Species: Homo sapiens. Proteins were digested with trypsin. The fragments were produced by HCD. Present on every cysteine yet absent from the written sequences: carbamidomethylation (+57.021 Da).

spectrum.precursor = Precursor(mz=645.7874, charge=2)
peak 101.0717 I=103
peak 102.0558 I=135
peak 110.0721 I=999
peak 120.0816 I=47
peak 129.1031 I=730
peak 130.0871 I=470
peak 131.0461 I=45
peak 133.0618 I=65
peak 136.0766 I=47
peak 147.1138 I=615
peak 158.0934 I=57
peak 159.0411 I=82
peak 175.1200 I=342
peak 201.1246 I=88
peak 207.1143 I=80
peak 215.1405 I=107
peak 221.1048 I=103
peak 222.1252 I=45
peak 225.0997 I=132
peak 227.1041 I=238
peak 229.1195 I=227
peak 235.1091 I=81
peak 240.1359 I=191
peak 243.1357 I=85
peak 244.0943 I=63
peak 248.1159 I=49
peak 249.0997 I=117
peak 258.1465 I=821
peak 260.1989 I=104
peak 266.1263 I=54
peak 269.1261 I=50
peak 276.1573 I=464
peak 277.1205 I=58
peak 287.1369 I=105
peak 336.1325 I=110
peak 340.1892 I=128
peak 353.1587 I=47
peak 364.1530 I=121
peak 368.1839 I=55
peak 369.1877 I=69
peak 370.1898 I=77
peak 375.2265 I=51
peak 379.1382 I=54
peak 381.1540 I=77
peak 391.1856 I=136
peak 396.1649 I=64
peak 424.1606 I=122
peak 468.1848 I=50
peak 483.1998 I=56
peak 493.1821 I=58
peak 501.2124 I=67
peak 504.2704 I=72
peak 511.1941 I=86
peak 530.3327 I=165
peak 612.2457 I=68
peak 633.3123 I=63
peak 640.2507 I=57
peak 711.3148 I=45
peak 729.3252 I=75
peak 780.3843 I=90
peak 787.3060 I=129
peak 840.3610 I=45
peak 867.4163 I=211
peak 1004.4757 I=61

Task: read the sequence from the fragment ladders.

Precursor: m/z 645.7874; charge: 2+; neutral mass: 1289.560 Da.

y series from the C-terminal end, starting value H2O + H+ (19.018):
y1 147.1138: +128.0960 = K
y2 276.1573: +129.0435 = E
y3 391.1856: +115.0283 = D
y4 504.2704: +113.0848 = L/I
y5 633.3123: +129.0419 = E
y6 780.3843: +147.0720 = F
y7 867.4163: +87.0320 = S
y8 1004.4757: +137.0594 = H
Gap between the last y ion and the whole peptide (MH+): 286.09 = residues not identified by this step

The b series goes from the N-terminus, and its starting value is a proton (1.007):
b1 159.0411: +158.0338 = D with the terminal +43.01
b3 424.1606: +265.1195 = a gap that could be H + Q
b4 511.1941: +87.0335 = S
b6 787.3060: +276.1119 = a gap that could be E + F

The complement of y 1004.4757 lies 128.06 from b 159.0411: Q

Peptide: (+43.01)-DQHSFELDEK | calculated mass: 1289.552 Da. The masses do not tell L from I, so that choice is not read from the ladders.

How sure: firm, 99%
Labelled peaks: 101.07 [Imm-Q]; 102.06 [Imm-E]; 110.07 [Imm-H]; 120.08 [Imm-F]; 129.10 [y1-H2O]; 130.09 [y1-NH3]; 131.05 [a1]; 147.11 [y1]; 159.04 [b1]; 201.12 [LD-CO internal]; 207.11 [SF-CO internal]; 215.14 [EL-CO internal]; 225.10 [HS internal]; 229.12 [LD internal]; 235.11 [SF internal]; 243.14 [EL internal]; 258.15 [y2-H2O]; 266.13 [QH internal]; 276.16 [y2]; 277.12 [FE internal]; 353.16 [QHS internal]; 364.15 [SFE internal]; 391.19 [y3]; 396.16 [a3]; 424.16 [b3]; 483.20 [a4]; 493.18 [b4-H2O]; 501.21 [HSFE internal]; 504.27 [y4]; 511.19 [b4]; 633.31 [y5]; 640.25 [b5-H2O]; 780.38 [y6]; 787.31 [b6]; 867.42 [y7]; 1004.48 [y8]